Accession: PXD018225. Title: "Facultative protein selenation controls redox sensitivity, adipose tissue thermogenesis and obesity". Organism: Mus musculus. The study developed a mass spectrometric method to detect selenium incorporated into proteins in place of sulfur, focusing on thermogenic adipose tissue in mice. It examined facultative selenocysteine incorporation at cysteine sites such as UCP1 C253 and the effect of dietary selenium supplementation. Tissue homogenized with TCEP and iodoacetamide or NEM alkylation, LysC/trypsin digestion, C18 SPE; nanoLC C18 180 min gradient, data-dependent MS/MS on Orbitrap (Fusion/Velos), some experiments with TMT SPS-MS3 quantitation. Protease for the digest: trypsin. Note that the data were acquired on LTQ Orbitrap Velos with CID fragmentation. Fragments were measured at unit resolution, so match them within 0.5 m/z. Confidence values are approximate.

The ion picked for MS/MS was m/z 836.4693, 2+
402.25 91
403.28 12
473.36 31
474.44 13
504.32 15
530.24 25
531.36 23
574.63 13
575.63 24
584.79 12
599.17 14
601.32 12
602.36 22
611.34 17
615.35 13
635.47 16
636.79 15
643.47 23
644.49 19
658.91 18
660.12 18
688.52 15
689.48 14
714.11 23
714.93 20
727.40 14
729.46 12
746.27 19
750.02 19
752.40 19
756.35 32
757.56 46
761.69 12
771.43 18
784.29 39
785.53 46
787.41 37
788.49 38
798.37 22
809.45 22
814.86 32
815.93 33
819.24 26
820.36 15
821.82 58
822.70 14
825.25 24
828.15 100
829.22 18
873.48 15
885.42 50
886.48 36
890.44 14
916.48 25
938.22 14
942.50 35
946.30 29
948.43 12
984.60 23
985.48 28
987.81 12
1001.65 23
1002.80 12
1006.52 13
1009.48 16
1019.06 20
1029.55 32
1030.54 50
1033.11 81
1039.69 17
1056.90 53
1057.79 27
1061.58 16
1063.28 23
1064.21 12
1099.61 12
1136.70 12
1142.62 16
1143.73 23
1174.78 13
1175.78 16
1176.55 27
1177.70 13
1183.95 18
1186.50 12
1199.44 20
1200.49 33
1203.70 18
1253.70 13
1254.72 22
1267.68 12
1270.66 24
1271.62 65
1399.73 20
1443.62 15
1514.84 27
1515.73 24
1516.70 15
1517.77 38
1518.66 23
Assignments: 787.41 (y7); 916.48 (y8 +E); 1029.55 (y9 +L); 1142.62 (y10 +I); 1270.66 (y11 +Q); 402.25 (b2 +[+229.1629]-GD); 530.24 (b3 +Q); 643.47 (b4 +I); 756.35 (b5 +L); 885.42 (b6 +E); 984.60 (b7 +V); 1253.70 (y11-NH3); 1267.68 (b10-NH3); 615.35 (a4); 403.28 (b2 M+1); 886.48 (b6 M+1)
Proposed peptides:
- [+229.1629]-GDQILEVNSVNVR, probability 0.99
Modifications: a TMT 6/10/11-plex tag on the N-terminus
Elemental formula: C68[13C]4H123N20[15N]O24
Intensity explained: 19%
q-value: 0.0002
Precursor neutral mass: 1670.924 Da
Order not fixed by the main ion series: G1-D2, N8-R13